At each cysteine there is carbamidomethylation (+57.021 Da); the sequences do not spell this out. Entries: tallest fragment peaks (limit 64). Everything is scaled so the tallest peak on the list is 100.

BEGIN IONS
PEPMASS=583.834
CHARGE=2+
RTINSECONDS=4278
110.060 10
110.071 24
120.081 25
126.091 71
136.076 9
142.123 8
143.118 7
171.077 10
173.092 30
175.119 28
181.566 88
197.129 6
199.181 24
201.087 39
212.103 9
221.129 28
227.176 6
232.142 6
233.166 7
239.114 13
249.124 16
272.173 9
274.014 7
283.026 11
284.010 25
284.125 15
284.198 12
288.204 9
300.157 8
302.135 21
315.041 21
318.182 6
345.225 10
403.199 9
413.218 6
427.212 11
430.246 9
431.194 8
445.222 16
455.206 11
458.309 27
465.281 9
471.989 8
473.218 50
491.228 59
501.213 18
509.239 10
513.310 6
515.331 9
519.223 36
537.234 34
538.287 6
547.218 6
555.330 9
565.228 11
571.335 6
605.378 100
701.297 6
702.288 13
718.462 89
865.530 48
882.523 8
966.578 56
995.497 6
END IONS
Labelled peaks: {"605.378": "y4+", "718.462": "y5+", "126.091": "immonium K(ac)-NH3", "966.578": "y7+", "865.530": "y6+", "201.087": "b2+", "173.092": "a2+", "175.119": "y1+", "458.309": "y3+", "120.081": "immonium F", "302.135": "b3+", "284.125": "b3-H2O+", "288.204": "y2+", "431.194": "b4-H2O+", "143.118": "immonium K(ac)"}
Candidate: AETFLFK(ac)IR
ID confidence: firm
PTMs: acetylation on K7
Molecular formula: C56H87N13O14
Calculated monoisotopic mass: 1165.6495 Da
Matched intensity: 44%
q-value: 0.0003
Protein's organism: Saccharomyces cerevisiae
Order not shown by the fragments: A1-E2

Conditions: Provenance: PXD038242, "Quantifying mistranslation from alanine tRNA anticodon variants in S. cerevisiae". Organism of origin: Saccharomyces cerevisiae. The study measures how much alanine is wrongly incorporated into yeast proteins when cells express one of 57 alanine tRNAs with altered anticodons. Each strain carries a single-copy plasmid with one tRNA variant under doxycycline induction, and the proteome is analysed by LC-MS/MS to detect substitutions of the codon-specified amino acid by alanine. Conditions of this sample: material: cells; medium: medium lacking leucine and uracil. Digest: trypsin. Precursors were fragmented using HCD; instrument: Orbitrap Eclipse.